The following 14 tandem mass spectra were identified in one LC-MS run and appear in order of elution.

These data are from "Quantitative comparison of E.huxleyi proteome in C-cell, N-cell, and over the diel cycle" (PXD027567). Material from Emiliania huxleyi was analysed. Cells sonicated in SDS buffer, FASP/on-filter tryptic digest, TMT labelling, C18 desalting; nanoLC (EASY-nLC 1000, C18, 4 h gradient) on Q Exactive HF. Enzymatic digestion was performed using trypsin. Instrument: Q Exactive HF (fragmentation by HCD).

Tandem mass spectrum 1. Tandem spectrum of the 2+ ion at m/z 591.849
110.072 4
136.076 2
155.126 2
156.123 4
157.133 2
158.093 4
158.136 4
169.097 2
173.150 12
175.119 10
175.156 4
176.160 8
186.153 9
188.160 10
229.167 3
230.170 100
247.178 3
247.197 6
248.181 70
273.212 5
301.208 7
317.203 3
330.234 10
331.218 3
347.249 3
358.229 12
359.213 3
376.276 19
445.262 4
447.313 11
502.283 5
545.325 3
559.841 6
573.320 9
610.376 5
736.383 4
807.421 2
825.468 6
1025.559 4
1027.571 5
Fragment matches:
376.276: y1 +K[TMT6plex]
447.313: y2 +A
610.376: y3 +Y
825.468: y6 +SGA
358.229: b1 +[TMT6plex]-Q
445.262: b2 +S
502.283: b3 +G
573.320: b4 +A
736.383: b5 +Y
807.421: b6 +A
330.234: a1
545.325: a4
136.076: immonium Y
230.170: intact tag
Interpretation: [TMT6plex]-QSGAYAK[TMT6plex]
Match probability: 0.99
Elemental formula: C47[13C]8H89N11[15N]2O15

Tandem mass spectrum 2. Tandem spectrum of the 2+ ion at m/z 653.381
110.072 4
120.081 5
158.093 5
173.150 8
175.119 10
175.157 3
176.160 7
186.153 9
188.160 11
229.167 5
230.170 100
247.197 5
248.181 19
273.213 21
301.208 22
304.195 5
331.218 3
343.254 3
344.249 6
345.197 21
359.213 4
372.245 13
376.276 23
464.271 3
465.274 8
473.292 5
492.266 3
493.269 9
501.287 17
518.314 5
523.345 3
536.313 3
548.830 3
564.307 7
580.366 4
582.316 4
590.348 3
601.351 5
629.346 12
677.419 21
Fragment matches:
376.276: y1 +K[TMT6plex]
523.345: y2 +F
580.366: y3 +G
677.419: y4 +P
301.208: b1 +[TMT6plex]-A
372.245: b2 +A
501.287: b3 +E
629.346: b4 +Q
273.213: a1
344.249: a2
473.292: a3
601.351: a4
120.081: immonium F
230.170: intact tag
Interpretation: [TMT6plex]-AAEQPGFK[TMT6plex]
Match probability: 0.99
Elemental formula: C54[13C]8H98N12[15N]2O16

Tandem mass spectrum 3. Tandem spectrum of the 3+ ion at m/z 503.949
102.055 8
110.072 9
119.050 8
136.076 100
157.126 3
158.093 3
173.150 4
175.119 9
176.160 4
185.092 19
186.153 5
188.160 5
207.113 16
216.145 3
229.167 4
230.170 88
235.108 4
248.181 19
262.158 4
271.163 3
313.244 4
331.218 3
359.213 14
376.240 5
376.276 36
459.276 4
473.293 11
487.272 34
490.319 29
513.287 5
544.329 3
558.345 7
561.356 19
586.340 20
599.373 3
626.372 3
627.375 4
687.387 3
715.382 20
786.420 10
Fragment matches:
376.276: y1 +K[TMT6plex]
490.319: y2 +N
561.356: y3 +A
359.213: b1 +[TMT6plex]-E
487.272: b2 +Q
586.340: b3 +V
715.382: b4 +E
786.420: b5 +A
473.293: y2-NH3
544.329: y3-NH3
331.218: a1
459.276: a2
558.345: a3
687.387: a4
207.113: int. AY-CO
235.108: int. AY
102.055: immonium E
136.076: immonium Y
230.170: intact tag
Interpretation: [TMT6plex]-EQVEAYANK[TMT6plex]
Match probability: 0.99
Elemental formula: C61[13C]8H110N14[15N]2O21
Source protein: Succinate--CoA ligase [ADP-forming] subunit beta, mitochondrial (EMIHUDRAFT_436533, R1C2C0)
Species: Emiliania huxleyi

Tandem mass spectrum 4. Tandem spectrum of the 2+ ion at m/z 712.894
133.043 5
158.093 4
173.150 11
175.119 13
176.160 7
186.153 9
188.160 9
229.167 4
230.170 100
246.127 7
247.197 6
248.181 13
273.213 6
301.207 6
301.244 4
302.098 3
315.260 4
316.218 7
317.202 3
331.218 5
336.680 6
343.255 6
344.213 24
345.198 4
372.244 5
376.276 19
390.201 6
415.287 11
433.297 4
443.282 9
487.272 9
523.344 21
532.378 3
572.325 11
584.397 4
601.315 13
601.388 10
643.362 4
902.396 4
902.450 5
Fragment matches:
376.276: y1 +K[TMT6plex]
523.344: y2 +F
344.213: b1 +[TMT6plex]-N
443.282: b2 +V
572.325: b3 +E
643.362: b4 +A
902.450: b7 +SGD
316.218: a1
415.287: a2
230.170: intact tag
Interpretation: [TMT6plex]-NVEASGDFK[TMT6plex]
Match probability: 0.99
Elemental formula: C57[13C]8H103N13[15N]2O20

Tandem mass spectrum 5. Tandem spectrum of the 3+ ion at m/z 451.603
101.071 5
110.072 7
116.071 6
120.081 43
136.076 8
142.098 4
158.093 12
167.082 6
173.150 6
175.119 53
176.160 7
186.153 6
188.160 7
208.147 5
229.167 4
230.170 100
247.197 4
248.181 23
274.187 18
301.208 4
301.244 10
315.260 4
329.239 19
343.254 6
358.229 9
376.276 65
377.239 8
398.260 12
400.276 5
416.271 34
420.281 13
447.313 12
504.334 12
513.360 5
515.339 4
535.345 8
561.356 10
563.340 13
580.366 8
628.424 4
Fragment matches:
376.276: y1 +K[TMT6plex]
447.313: y2 +A
504.334: y3 +G
561.356: y4 +G
329.239: b1 +[TMT6plex]-V
416.271: b2 +S
563.340: b3 +F
398.260: b2-H2O
301.244: a1
535.345: a3
101.071: immonium Q
120.081: immonium F
230.170: intact tag
Interpretation: [TMT6plex]-VSFQTGGAK[TMT6plex]
Match probability: 0.99
Elemental formula: C55[13C]8H103N13[15N]2O17

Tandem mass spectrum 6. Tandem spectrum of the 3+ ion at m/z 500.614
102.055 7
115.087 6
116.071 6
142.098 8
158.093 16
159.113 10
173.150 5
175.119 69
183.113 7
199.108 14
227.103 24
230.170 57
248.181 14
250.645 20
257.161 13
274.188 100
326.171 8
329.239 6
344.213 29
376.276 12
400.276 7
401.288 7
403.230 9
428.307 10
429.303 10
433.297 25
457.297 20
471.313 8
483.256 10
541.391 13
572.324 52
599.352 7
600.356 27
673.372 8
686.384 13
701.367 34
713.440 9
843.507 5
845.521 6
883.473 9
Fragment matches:
175.119: y1 +R
274.188: y2 +V
403.230: y3 +E
250.645: y4++ +P
599.352: y5 +V
686.384: y6 +S
344.213: b1 +[TMT6plex]-N
457.297: b2 +I
572.324: b3 +D
701.367: b4 +E
158.093: y1-NH3
257.161: y2-NH3
483.256: y4-NH3
883.473: b6-H2O
429.303: a2
673.372: a4
199.108: int. PE-CO
227.103: int. PE
326.171: int. VPE
102.055: immonium E
230.170: intact tag
Interpretation: [TMT6plex]-NIDEISVPEVR
Match probability: 0.99
Elemental formula: C62[13C]4H111N16[15N]O22

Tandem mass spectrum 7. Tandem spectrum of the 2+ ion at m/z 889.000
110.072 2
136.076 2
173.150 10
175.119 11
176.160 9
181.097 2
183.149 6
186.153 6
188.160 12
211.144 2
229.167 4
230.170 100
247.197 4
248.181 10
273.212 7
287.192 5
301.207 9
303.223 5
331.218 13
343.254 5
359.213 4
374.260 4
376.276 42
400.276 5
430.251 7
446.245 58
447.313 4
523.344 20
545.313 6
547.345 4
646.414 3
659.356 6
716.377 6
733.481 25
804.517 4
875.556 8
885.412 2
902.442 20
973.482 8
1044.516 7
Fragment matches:
376.276: y1 +K[TMT6plex]
523.344: y2 +F
733.481: y4 +PL
804.517: y5 +A
875.556: y6 +A
331.218: b1 +[TMT6plex]-T
446.245: b2 +D
545.313: b3 +V
659.356: b4 +N
716.377: b5 +G
902.442: b7 +AD
973.482: b8 +A
1044.516: b9 +A
885.412: b7-NH3
303.223: a1
183.149: int. PL-CO
211.144: int. PL
230.170: intact tag
Interpretation: [TMT6plex]-TDVNGADAAPLFK[TMT6plex]
Match probability: 0.99
Elemental formula: C74[13C]8H131N17[15N]2O24

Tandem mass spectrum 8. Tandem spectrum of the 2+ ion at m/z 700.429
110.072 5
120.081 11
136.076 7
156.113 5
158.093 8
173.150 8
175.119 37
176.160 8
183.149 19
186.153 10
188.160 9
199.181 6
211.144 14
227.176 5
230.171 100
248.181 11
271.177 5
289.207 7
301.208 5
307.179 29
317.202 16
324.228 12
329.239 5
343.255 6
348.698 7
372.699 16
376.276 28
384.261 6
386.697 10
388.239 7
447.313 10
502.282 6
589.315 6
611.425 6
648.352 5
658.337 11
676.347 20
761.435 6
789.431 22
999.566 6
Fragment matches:
175.119: y1 +R
611.425: y5
317.202: b1 +[TMT6plex]-S
388.239: b2 +A
502.282: b3 +N
589.315: b4 +S
676.347: b5 +S
789.431: b6 +L
999.566: b8 +PI
158.093: y1-NH3
271.177: y2-NH3
384.261: y3-NH3
658.337: b5-H2O
289.207: a1
648.352: a5
761.435: a6
324.228: int. LPI
230.171: intact tag
Interpretation: [TMT6plex]-SANSSLPILLR
Match probability: 0.99
Elemental formula: C59[13C]4H111N16[15N]O18
Source protein: TsaA-like domain-containing protein (EMIHUDRAFT_452401, R1DL83)
Species: Emiliania huxleyi

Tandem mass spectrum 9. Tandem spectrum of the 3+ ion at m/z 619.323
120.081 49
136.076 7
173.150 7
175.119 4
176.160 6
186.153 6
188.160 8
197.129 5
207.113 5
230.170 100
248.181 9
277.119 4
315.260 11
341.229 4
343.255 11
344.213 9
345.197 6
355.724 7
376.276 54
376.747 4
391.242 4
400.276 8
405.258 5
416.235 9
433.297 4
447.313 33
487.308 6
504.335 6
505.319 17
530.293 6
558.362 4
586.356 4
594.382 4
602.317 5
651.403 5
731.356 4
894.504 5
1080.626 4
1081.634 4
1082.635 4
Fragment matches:
376.276: y1 +K[TMT6plex]
505.319: y2 +E
345.197: b1 +[TMT6plex]-D
416.235: b2 +A
602.317: b3 +W
731.356: b4 +E
487.308: y2-H2O
120.081: immonium F
230.170: intact tag
Interpretation: [TMT6plex]-DAWESGSFELEK[TMT6plex]
Match probability: 0.99
Elemental formula: C78[13C]8H128N16[15N]2O27
Source protein: Uncharacterized protein (EMIHUDRAFT_456050, R1F113)
Species: Emiliania huxleyi

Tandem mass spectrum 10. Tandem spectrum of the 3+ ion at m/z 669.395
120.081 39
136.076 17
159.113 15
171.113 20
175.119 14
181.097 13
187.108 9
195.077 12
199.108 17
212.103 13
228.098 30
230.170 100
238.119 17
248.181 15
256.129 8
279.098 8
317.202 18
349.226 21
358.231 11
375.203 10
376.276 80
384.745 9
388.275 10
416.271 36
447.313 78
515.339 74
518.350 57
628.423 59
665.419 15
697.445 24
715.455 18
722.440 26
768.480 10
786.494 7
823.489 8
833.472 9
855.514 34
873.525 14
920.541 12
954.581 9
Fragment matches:
376.276: y1 +K[TMT6plex]
447.313: y2 +A
518.350: y3 +A
665.419: y4 +F
722.440: y5 +G
823.489: y6 +T
920.541: y7 +P
317.202: b1 +[TMT6plex]-S
416.271: b2 +V
515.339: b3 +V
628.423: b4 +L
715.455: b5 +S
786.494: b6 +A
873.525: b7 +S
697.445: b5-H2O
768.480: b6-H2O
855.514: b7-H2O
954.581: b8-H2O
388.275: a2
159.113: int. SV-CO
171.113: int. PT-CO
181.097: int. PT-H2O
187.108: int. SV
199.108: int. PT
212.103: int. NP
238.119: int. PTG-H2O
256.129: int. PTG
120.081: immonium F
230.170: intact tag
Interpretation: [TMT6plex]-SVVLSASVNPTGFAAK[TMT6plex]
Match probability: 0.99
Elemental formula: C85[13C]8H154N20[15N]2O26
Source protein: Gamma carbonic anhydrase (Gamma_CA_1, R1DUX3)
Species: Emiliania huxleyi

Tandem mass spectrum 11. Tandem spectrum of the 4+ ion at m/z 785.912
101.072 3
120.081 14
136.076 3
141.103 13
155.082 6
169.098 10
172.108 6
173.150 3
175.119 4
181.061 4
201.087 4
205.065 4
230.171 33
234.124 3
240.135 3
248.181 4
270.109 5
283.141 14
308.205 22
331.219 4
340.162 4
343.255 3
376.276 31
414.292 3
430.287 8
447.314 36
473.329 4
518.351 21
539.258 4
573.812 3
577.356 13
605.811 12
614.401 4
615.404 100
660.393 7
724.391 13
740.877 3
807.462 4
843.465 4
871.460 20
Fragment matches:
376.276: y1 +K[TMT6plex]
447.314: y2 +A
518.351: y3 +A
615.404: y4 +P
308.205: y4++
331.219: b1 +[TMT6plex]-T
430.287: b2 +V
577.356: b3 +F
724.391: b4 +M[Oxidation]
871.460: b5 +F
660.393: b4-CH4SO
807.462: b5-CH4SO
843.465: a5
141.103: int. PA-CO
155.082: int. PG
169.098: int. PA
201.087: int. EA
205.065: int. GM[Oxidation]
240.135: int. PAA
283.141: int. PGQ
340.162: int. PGQG
539.258: int. PGQGAQ
101.072: immonium Q
120.081: immonium F
230.171: intact tag
Interpretation: [TMT6plex]-TVFM[Oxidation]FPGQGAQAVGM[Oxidation]GVEAAESVPAAK[TMT6plex]
Match probability: 0.90
Elemental formula: C133[13C]8H224N32[15N]2O42S2

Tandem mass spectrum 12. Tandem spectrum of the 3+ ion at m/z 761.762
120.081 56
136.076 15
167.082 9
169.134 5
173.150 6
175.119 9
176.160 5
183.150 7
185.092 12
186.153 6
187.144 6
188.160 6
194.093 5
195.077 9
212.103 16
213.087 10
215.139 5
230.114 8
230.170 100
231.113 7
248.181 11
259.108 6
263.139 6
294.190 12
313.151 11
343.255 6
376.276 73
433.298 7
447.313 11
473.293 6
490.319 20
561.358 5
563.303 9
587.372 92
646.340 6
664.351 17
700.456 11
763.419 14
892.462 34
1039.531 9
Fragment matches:
376.276: y1 +K[TMT6plex]
490.319: y2 +N
587.372: y3 +P
294.190: y3++
700.456: y4 +L
563.303: b3 +[TMT6plex]-FGE
664.351: b4 +T
763.419: b5 +V
892.462: b6 +E
1039.531: b7 +F
473.293: y2-NH3
646.340: b4-H2O
187.144: int. TL-CO
212.103: int. PN
215.139: int. TL
230.114: int. TQ
120.081: immonium F
230.170: intact tag
Interpretation: [TMT6plex]-FGETVEFTTQTLLPNK[TMT6plex]
Match probability: 0.99
Elemental formula: C99[13C]8H169N21[15N]2O31
Source protein: arginine--tRNA ligase (EMIHUDRAFT_418599, R1CZI2)
Species: Emiliania huxleyi

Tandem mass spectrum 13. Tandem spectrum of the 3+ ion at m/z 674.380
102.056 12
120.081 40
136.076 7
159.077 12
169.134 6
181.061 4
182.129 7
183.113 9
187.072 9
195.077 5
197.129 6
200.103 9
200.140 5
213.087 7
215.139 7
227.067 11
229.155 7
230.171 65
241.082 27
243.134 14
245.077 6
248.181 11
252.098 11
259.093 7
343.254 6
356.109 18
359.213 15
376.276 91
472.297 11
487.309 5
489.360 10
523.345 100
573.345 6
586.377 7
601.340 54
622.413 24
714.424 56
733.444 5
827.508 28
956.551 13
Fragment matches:
376.276: y1 +K[TMT6plex]
523.345: y2 +F
622.413: y3 +V
359.213: b1 +[TMT6plex]-E
472.297: b2 +L
601.340: b3 +E
714.424: b4 +L
827.508: b5 +L
956.551: b6 +E
733.444: y4-NH3
573.345: a3
159.077: int. DA-CO
187.072: int. DA
200.103: int. AQ
215.139: int. LE-CO
227.067: int. ED-H2O
241.082: int. EE-H2O
243.134: int. LE
245.077: int. ED
259.093: int. EE
102.056: immonium E
120.081: immonium F
230.171: intact tag
Interpretation: [TMT6plex]-ELELLEEDAQVFK[TMT6plex]
Match probability: 0.99
Elemental formula: C86[13C]8H151N17[15N]2O29

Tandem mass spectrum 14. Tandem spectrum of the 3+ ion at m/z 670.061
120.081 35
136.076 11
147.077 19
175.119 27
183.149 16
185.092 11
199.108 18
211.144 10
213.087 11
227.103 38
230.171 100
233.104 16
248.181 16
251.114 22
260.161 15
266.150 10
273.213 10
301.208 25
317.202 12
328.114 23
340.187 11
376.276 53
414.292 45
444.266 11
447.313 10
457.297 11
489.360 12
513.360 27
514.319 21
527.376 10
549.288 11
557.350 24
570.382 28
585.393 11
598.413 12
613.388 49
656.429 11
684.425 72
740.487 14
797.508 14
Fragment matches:
175.119: y1 +R
301.208: b1 +[TMT6plex]-A
414.292: b2 +L
513.360: b3 +V
570.382: b4 +G
684.425: b5 +N
797.508: b6 +L
273.213: a1
656.429: a5
328.114: int. PDD
230.171: intact tag
Interpretation: [TMT6plex]-ALVGNLLPDDIQIIER
Match probability: 0.90
Elemental formula: C87[13C]4H155N22[15N]O27
Source protein: Uncharacterized protein (EMIHUDRAFT_208289, R1CDG7)
Species: Emiliania huxleyi